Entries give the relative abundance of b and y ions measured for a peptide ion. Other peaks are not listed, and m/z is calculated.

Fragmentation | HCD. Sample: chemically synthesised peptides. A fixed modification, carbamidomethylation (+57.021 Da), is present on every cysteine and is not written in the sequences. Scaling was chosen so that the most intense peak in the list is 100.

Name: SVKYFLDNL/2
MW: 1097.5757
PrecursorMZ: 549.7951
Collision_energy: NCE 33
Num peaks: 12
132.10 72 y1
187.11 66 b2
246.14 38 y2
315.20 34 b3
361.17 9 y3
427.23 10 b7(2+)
478.27 77 b4
621.32 5 y5
625.33 100 b5
738.42 47 b6
853.45 59 b7
912.48 42 y7

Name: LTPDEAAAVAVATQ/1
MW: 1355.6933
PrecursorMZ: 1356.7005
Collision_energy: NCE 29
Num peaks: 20
147.08 4 y1
215.14 2 b2
248.12 10 y2
319.16 6 y3
418.23 6 y4
427.22 2 b4
489.27 6 y5
556.26 5 b5
588.34 7 y6
627.30 17 b6
659.37 4 y7
698.34 35 b7
730.41 3 y8
769.37 81 b8
868.44 100 b9
939.48 100 b10
1038.55 49 b11
1109.58 17 b12
1142.57 8 y12
1210.63 4 b13

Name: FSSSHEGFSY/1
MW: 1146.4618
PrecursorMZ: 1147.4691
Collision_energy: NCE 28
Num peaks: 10
546.23 36 b5
602.25 7 y5
675.27 100 b6
732.29 52 b7
739.30 43 y6
826.34 15 y7
879.36 83 b8
913.37 16 y8
966.40 46 b9
1000.40 8 y9

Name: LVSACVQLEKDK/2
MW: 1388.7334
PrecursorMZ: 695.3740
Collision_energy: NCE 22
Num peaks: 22
147.11 5 y1
213.16 22 b2
262.14 6 y2
300.19 5 b3
371.23 2 b4
390.23 8 y3
510.26 2 y8(2+)
519.28 4 y4
531.26 2 b5
545.78 9 y9(2+)
589.30 100 y10(2+)
630.33 2 b6
632.36 8 y5
638.83 12 y11(2+)
758.39 2 b7
760.42 9 y6
859.49 7 y7
1000.51 2 b9
1019.52 16 y8
1090.56 9 y9
1177.59 48 y10
1243.64 5 b11

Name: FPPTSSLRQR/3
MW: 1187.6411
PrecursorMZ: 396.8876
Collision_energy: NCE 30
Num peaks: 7
175.12 4 y1
245.13 3 b2
373.72 2 y6(2+)
424.24 8 y7(2+)
472.77 100 y8(2+)
521.29 9 y9(2+)
746.43 1 y6

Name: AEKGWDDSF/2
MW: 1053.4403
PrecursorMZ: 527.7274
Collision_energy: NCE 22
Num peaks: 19
166.09 100 y1
201.09 23 b2
253.12 44 y2
329.18 3 b3
344.16 1 b6(2+)
368.15 6 y3
386.20 3 b4
401.67 8 b7(2+)
445.19 32 b8(2+)
483.17 7 y4
492.21 2 y8(2+)
572.28 21 b5
669.25 2 y5
687.31 17 b6
726.27 5 y6
802.34 37 b7
854.37 31 y7
889.37 64 b8
983.41 3 y8